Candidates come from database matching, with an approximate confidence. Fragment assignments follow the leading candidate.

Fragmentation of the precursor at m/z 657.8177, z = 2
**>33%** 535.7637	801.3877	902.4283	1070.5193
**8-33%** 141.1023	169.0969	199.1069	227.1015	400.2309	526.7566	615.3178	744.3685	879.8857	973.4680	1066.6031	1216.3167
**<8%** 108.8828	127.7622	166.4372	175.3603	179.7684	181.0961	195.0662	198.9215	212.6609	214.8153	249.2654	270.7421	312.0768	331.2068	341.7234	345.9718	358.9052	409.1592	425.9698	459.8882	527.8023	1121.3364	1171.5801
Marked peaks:
y4	400.23
y6	615.32
y7	744.37
y8	801.39
y9	902.43
y10	973.47
y11	1070.52
y11++	535.76
y12	1171.58
y11-H2O++	526.76
b2-H2O	227.10
int(PA-CO)	141.10
int(PA)	169.10
int(TP-H2O)	181.10
int(TP)	199.11
Interpretation: [Acetyl]-TTPATGEQSPGAR
Estimated probability: 99%
Mods: acetylation on the N-terminus; Calculated monoisotopic mass: 1313.6212 Da; Mass error: -0.2 ppm; Backbone bonds with an ion: 8 of 12; Protein: NEDD4-like E3 ubiquitin-protein ligase WWP2 (WWP2, O00308); Position in protein: 203-215; Precursor neutral mass: 1313.621 Da; Residues whose order the peaks leave open: Q8-S9, P10-R13

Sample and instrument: Sample species: Homo sapiens. Peptides were generated by digestion with trypsin. The fragmentation method was HCD.